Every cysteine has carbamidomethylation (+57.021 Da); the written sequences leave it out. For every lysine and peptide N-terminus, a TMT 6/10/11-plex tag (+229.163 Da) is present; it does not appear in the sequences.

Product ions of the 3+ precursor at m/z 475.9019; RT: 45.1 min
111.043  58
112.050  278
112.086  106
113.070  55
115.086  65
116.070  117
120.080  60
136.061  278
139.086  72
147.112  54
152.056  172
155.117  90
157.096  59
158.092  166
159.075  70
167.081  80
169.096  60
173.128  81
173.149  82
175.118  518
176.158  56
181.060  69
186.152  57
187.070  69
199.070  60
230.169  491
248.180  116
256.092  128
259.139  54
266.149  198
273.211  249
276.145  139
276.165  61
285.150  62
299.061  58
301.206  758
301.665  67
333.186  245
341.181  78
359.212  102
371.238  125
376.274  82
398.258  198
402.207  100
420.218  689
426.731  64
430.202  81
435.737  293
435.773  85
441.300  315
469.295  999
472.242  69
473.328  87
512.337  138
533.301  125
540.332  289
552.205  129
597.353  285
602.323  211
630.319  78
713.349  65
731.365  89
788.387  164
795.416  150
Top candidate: APAAGES[Phospho]LSGTR
Estimated confidence: almost certain, 99%
PTMs: phosphorylation on S7
Chemical formula: C53[13C]4H98N16[15N]O23P
Calculated mass: 1424.6864 Da
Matched intensity: 64%
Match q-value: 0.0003
From protein: TBC1 domain family member 10A (TBC1D10A, Q9BXI6)
Observed mass: 1424.684 Da
Residues the ladder does not order: E6-S7
Annotated peaks:
112.09 → Imm-R-NH3
158.09 → y1-NH3
159.08 → int. GT
169.10 → int. PA
175.12 → y1
187.07 → int. GE
230.17 → tag ion
259.14 → y2-NH3
273.21 → a1
276.17 → y2
301.21 → b1
301.67 → y6-H3PO4++
333.19 → y3
398.26 → b2
402.21 → y4-H2O
420.22 → y4
441.30 → a3
469.30 → b3
512.34 → a4
533.30 → y5
540.33 → b4
597.35 → b5
602.32 → y6-H3PO4
713.35 → prec++
731.37 → y7-H3PO4
788.39 → y8-H3PO4
795.42 → b7-H3PO4

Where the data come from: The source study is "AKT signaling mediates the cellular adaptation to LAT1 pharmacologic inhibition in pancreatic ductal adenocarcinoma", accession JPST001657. Sample organism: Homo sapiens. Protease used: trypsin. Measured on Q Exactive.